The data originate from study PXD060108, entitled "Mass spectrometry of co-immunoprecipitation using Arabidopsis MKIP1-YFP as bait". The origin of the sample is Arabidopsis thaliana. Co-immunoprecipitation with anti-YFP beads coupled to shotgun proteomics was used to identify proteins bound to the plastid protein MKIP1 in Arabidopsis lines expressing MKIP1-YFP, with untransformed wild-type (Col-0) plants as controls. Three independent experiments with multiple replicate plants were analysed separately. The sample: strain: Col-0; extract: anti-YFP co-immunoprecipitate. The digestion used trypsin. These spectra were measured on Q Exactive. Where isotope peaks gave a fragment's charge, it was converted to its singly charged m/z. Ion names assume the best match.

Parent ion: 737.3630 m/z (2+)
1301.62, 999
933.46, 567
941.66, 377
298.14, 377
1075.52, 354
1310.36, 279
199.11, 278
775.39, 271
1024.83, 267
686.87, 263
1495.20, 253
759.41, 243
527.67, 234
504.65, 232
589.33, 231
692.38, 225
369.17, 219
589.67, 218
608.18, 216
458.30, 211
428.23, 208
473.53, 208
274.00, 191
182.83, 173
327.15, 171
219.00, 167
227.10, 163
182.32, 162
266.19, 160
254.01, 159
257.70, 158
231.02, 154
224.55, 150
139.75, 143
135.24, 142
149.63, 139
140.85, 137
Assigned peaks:
| m/z | ion |
|---|---|
| 589.33 | y6 |
| 775.39 | y8 |
| 933.46 | y10 |
| 1075.52 | y12 |
| 1301.62 | y14 |
| 298.14 | int. PEA |
| 369.17 | int. PEAA |
Best hit: ATPEAASADAAAQTAK
Assignment confidence: 90%
Molecular formula: C60H100N18O25 | Bond coverage: 5 of 15 | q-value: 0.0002 | Measured neutral mass: 1472.711 Da | Residues the ladder does not order: A1-T2, P3-E4, S7-A8, D9-A10, A11-K16